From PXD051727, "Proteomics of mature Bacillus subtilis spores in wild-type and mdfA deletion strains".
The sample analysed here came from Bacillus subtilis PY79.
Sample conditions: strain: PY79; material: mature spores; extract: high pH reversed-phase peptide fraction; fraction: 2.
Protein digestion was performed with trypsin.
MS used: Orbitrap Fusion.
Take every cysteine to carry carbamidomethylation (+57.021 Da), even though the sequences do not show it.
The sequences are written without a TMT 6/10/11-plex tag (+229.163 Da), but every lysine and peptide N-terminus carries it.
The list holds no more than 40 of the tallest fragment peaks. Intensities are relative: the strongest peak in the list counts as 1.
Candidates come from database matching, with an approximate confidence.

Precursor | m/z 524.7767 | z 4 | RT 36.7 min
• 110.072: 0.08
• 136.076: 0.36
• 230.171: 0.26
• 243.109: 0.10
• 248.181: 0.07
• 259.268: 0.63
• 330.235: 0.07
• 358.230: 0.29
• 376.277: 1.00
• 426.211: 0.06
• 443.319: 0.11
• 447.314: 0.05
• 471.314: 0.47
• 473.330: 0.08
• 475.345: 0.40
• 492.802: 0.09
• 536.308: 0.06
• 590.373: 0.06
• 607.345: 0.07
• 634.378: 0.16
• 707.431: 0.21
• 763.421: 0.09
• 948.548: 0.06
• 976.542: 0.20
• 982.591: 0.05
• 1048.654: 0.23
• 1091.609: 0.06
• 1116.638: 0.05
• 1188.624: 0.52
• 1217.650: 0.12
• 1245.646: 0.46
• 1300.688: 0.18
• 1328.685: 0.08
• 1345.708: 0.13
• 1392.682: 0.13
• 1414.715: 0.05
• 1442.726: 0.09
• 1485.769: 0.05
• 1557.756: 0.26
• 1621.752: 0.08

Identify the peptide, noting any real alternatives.
GAIYEGRPN(+0.98)GM(+15.99)NDVK (95%)

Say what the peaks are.
immonium Y = 136.08 | whole tag = 230.17 | a2 = 330.24 | b2 = 358.23 | y1 = 376.28 | int(GRPN(+0.98)) = 426.21 | a3 = 443.32 | b3 = 471.31 | y2 = 475.35 | y3 = 590.37 | b4 = 634.38 | b5 = 763.42 | a7 = 948.55 | b7 = 976.54 | b9 = 1188.62 | a10 = 1217.65 | b10 = 1245.65 | b11-CH4SO = 1328.69 | b11 = 1392.68 | b12-CH4SO = 1442.73 | b13-CH4SO = 1557.76 | b13 = 1621.75

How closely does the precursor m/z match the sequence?
The mass error is +0.1 ppm, as the calculated m/z is 524.7766.

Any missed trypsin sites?
It has none.

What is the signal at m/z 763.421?
The ion at m/z 763.421 is b5, corresponding to the first 5 residues (GAIYE), charge 1+.

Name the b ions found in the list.
b2, b3, b4, b5, b7, b9, b10, b11 and b13.